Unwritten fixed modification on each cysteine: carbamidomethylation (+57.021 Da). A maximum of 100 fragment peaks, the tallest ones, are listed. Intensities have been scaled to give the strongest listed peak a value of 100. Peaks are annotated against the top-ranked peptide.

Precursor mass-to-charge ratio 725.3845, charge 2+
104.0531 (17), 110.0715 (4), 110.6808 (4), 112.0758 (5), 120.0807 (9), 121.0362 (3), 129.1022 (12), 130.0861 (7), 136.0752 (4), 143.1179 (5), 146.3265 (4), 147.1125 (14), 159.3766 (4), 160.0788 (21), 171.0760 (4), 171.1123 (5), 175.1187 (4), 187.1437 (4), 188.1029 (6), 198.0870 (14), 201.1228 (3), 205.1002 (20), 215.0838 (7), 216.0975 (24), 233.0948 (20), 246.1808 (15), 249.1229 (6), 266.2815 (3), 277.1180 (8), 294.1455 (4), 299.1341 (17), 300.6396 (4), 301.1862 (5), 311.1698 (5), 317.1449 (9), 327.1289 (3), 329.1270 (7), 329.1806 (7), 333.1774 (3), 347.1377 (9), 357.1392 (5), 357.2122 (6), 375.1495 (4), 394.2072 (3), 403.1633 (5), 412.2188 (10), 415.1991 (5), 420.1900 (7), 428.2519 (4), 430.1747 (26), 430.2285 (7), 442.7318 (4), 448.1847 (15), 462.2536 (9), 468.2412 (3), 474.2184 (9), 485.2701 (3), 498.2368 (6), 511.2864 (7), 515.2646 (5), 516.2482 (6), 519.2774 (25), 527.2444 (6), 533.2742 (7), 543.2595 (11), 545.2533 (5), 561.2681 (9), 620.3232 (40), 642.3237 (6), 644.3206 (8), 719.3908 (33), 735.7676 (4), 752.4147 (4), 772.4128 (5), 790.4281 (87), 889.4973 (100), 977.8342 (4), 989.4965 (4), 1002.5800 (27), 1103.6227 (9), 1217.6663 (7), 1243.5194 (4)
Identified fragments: y1 = 147.1125, y2 = 246.1808, y4 = 462.2536, y5 = 519.2774, y6 = 620.3232, y7 = 719.3908, y8 = 790.4281, y9 = 889.4973, y10 = 1002.5800, y11 = 1103.6227, y12 = 1217.6663, b2 = 233.0948, b3 = 347.1377, b4 = 448.1847, b5 = 561.2681, y1-H2O = 129.1022, y1-NH3 = 130.0861, y3-H2O = 357.2122, y8-H2O = 772.4128, b2-H2O = 215.0838, b3-H2O = 329.1270, b4-H2O = 430.1747, b5-H2O = 543.2595, b6-H2O = 642.3237, a2 = 205.1002, a4 = 420.1900, a5 = 533.2742, int. VA-CO = 143.1179, int. VA = 171.1123, int. TN-CO = 188.1029, int. TN-H2O = 198.0870, int. VT = 201.1228, int. TN = 216.0975, int. TNT-H2O = 299.1341, int. NTL-H2O = 311.1698, int. TNT = 317.1449, int. NTL = 329.1806, int. TGSE = 375.1495, int. NTLV = 428.2519, int. TNTL = 430.2285, imm(M) = 104.0531
Top candidate: MTNTLVAVTGSEVK
Estimated probability: 99%
Modified residues: none
Calculated mass: 1448.7545 Da
Precursor error: -0.0 ppm
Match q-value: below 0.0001

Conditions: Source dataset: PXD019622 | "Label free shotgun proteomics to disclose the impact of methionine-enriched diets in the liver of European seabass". The origin of the sample is Dicentrarchus labrax. Enzymatic digestion was performed using trypsin. The spectra were recorded on Q Exactive.